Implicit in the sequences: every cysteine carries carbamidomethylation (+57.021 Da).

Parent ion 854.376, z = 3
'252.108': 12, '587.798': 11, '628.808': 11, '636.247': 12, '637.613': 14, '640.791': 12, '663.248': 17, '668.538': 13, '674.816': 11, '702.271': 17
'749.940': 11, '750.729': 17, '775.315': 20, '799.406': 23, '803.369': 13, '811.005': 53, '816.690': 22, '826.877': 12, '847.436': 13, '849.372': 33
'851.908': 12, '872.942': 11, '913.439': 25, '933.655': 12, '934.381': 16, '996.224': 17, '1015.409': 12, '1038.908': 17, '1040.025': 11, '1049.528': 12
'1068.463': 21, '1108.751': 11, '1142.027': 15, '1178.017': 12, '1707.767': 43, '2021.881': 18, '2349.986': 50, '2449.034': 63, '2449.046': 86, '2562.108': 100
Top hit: IPSENCYSVYADQVNFDYLNK plus a sodium ion in place of a proton (+21.982 Da), site not determined (prob. 0.40); else anything else (prob. 0.60)
Measured neutral mass: 2560.106 Da
Peak annotations: 799.406 [y6]; 913.439 [y7]; 674.816 [y11(2+)]; 816.690 [y20(3+)]

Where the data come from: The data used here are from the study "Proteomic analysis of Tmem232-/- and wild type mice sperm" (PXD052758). The sample was taken from Mus musculus. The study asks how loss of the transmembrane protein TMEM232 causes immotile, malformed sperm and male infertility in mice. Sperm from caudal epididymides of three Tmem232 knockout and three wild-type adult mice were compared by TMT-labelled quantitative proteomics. Proteolysis: trypsin. For these measurements the instrument was timsTOF Pro. Processing: isotope clusters collapsed and converted to charge 1; other peaks left as measured.